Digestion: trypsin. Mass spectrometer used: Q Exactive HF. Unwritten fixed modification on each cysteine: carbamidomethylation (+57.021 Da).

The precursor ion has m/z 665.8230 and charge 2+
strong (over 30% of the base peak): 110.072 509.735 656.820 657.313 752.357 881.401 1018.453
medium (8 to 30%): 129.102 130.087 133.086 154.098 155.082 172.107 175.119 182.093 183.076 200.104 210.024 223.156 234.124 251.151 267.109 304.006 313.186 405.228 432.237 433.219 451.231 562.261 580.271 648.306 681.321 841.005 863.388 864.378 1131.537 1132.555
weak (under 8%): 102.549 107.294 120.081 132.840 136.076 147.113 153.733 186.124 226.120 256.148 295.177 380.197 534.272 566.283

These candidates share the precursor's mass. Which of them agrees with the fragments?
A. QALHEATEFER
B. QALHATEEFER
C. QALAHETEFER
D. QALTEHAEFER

Candidate A, QALHEATEFER. The b and y ion matches total 12 for A, 10 for B, 10 for C and 9 for D.

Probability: 0.99
Identified fragments: 110.072 -> imm. H | 120.081 -> imm. F | 172.107 -> a2 | 175.119 -> y1 | 182.093 -> b2-H2O | 183.076 -> b2-NH3 | 200.104 -> b2 | 223.156 -> internal LH-CO | 251.151 -> internal LH | 267.109 -> internal HE | 295.177 -> b3-H2O | 313.186 -> b3 | 432.237 -> b4-H2O | 433.219 -> b4-NH3 | 451.231 -> y3 | 509.735 -> y8²⁺ | 562.261 -> b5-NH3 | 566.283 -> y9²⁺ | 580.271 -> y4 | 656.820 -> prec-H2O²⁺ | 657.313 -> prec-NH3²⁺ | 681.321 -> y5 | 752.357 -> y6 | 863.388 -> b8-NH3 | 864.378 -> y7-NH3 | 881.401 -> y7 | 1018.453 -> y8 | 1131.537 -> y9